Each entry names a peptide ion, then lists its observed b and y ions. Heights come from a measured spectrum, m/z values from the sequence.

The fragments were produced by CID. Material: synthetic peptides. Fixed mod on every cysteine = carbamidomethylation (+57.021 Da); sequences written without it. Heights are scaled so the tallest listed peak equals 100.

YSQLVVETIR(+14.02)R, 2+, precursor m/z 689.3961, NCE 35
	251.103 7 (b(2))
	345.236 8 (y(2))
	379.161 41 (b(3))
	394.243 9 (y(6)^2)
	443.777 9 (y(7)^2)
	458.320 9 (y(3))
	492.245 48 (b(4))
	500.319 26 (y(8)^2)
	559.367 85 (y(4))
	564.348 29 (y(9)^2)
	591.314 34 (b(5))
	602.340 5 (b(10)^2)
	607.864 26 (y(10)^2)
	787.478 44 (y(6))
	819.425 12 (b(7))
	886.547 22 (y(7))
	920.472 3 (b(8))
	999.631 7 (y(8))
	1033.556 3 (b(9))
	1127.690 2 (y(9))
	1203.673 100 (b(10))
	1214.722 3 (y(10))

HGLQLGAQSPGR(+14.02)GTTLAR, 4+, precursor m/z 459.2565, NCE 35
	180.124 2 (y(3)^2)
	218.619 5 (b(4)^2)
	246.156 3 (y(2))
	275.161 13 (b(5)^2)
	303.672 39 (b(6)^2)
	308.172 1 (b(3))
	309.682 1 (y(6)^2)
	314.854 15 (y(9)^3)
	339.190 61 (b(7)^2)
	343.865 19 (y(10)^3)
	386.551 24 (y(11)^3)
	394.741 2 (y(7)^2)
	403.219 23 (b(8)^2)
	406.223 2 (b(12)^3)
	410.230 15 (y(12)^3)
	423.251 22 (y(8)^2)
	429.237 25 (y(13)^3)
	436.230 28 (b(4))
	446.735 45 (b(9)^2)
	466.932 4 (y(14)^3)
	471.778 100 (y(9)^2)
	509.618 5 (y(15)^3)
	515.294 60 (y(10)^2)
	530.290 1 (b(16)^3)
	549.314 15 (b(5))
	561.336 2 (y(5))
	566.320 1 (y(17)^3)
	579.323 76 (y(11)^2)
	606.336 45 (b(6))
	608.831 2 (b(12)^2)
	614.841 19 (y(12)^2)
	643.352 31 (y(13)^2)
	677.373 12 (b(7))
	699.894 4 (y(14)^2)
	805.432 4 (b(8))
	892.464 2 (b(9))

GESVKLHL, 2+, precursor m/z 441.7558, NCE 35
	132.102 4 (y(1))
	187.071 15 (b(2))
	251.137 3 (b(5)^2)
	255.674 6 (y(4)^2)
	269.161 7 (y(2))
	274.103 5 (b(3))
	305.208 1 (y(5)^2)
	348.724 69 (y(6)^2)
	373.172 3 (b(4))
	376.208 80 (b(7)^2)
	382.245 11 (y(3))
	413.245 100 (y(7)^2)
	501.267 5 (b(5))
	510.340 23 (y(4))
	609.408 14 (y(5))
	614.351 8 (b(6))
	696.440 37 (y(6))
	751.410 16 (b(7))
	825.483 1 (y(7))

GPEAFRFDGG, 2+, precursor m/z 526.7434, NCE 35
	155.081 5 (b(2))
	248.088 3 (y(3))
	276.132 5 (y(5)^2)
	284.124 21 (b(3))
	349.666 13 (y(6)^2)
	355.161 21 (b(4))
	385.185 5 (y(7)^2)
	395.156 10 (y(4))
	449.706 8 (y(8)^2)
	460.717 64 (b(8)^2)
	489.227 18 (b(9)^2)
	498.233 44 (y(9)^2)
	502.230 18 (b(5))
	551.257 31 (y(5))
	658.331 54 (b(6))
	698.326 100 (y(6))
	769.363 62 (y(7))
	805.399 15 (b(7))
	898.405 23 (y(8))
	920.426 18 (b(8))

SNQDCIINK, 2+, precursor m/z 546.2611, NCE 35
	202.082 27 (b(2))
	244.166 17 (y(4)^2)
	261.156 84 (y(2))
	330.141 14 (b(3))
	374.240 72 (y(3))
	445.168 22 (b(4))
	445.724 71 (y(7)^2)
	487.324 24 (y(4))
	502.745 18 (y(8)^2)
	605.198 10 (b(5))
	647.354 52 (y(5))
	718.282 33 (b(6))
	762.381 100 (y(6))
	831.367 45 (b(7))
	890.440 95 (y(7))
	945.409 19 (b(8))

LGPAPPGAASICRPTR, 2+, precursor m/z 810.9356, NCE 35
	268.166 2 (b(3))
	339.203 3 (b(4))
	373.219 12 (y(3))
	436.255 2 (b(5))
	480.756 3 (y(8)^2)
	529.320 2 (y(4))
	533.308 3 (b(6))
	544.785 2 (y(10)^2)
	590.330 2 (b(7))
	593.311 9 (y(11)^2)
	624.830 12 (b(13)^2)
	641.838 100 (y(12)^2)
	661.367 4 (b(8))
	673.356 2 (b(14)^2)
	677.356 4 (y(13)^2)
	689.351 7 (y(5))
	723.880 2 (b(15)^2)
	725.883 31 (y(14)^2)
	732.404 7 (b(9))
	754.394 21 (y(15)^2)
	802.435 31 (y(6))
	889.467 3 (y(7))
	932.520 3 (b(11))
	960.504 5 (y(8))
	1031.542 1 (y(9))
	1088.563 1 (y(10))
	1092.551 2 (b(12))
	1185.616 8 (y(11))
	1248.652 14 (b(13))
	1282.668 13 (y(12))
	1446.752 5 (b(15))

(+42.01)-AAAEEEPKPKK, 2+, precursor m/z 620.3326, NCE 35
	185.092 13 (b(2))
	256.129 28 (b(3))
	275.208 3 (y(2))
	372.261 49 (y(3))
	385.172 30 (b(4))
	428.250 2 (y(7)^2)
	492.772 9 (y(8)^2)
	500.355 7 (y(4))
	514.214 25 (b(5))
	528.290 34 (y(9)^2)
	563.809 48 (y(10)^2)
	597.408 100 (y(5))
	643.257 8 (b(6))
	726.451 22 (y(6))
	855.493 47 (y(7))
	868.405 3 (b(8))
	965.457 2 (b(9))
	984.536 35 (y(8))
	1055.573 8 (y(9))
	1093.552 49 (b(10))
	1126.610 2 (y(10))

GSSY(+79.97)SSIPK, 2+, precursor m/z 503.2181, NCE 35
	145.061 1 (b(2))
	147.113 2 (y(1))
	232.093 2 (b(3))
	244.166 94 (y(2))
	357.250 8 (y(3))
	431.191 100 (y(7)^2)
	444.282 4 (y(4))
	475.122 15 (b(4))
	531.314 26 (y(5))
	562.154 1 (b(5))
	649.187 4 (b(6))
	762.271 50 (b(7))
	774.343 22 (y(6))
	859.323 3 (b(8))
	861.375 39 (y(7))

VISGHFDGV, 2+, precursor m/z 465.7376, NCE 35
	175.108 2 (y(2))
	213.160 27 (b(2))
	290.135 2 (y(3))
	300.192 2 (b(3))
	357.213 2 (b(4))
	359.661 2 (y(7)^2)
	378.687 1 (b(7)^2)
	407.198 16 (b(8)^2)
	416.203 9 (y(8)^2)
	437.203 18 (y(4))
	574.262 4 (y(5))
	631.283 3 (y(6))
	718.315 100 (y(7))
	756.367 4 (b(7))
	813.389 6 (b(8))
	831.400 3 (y(8))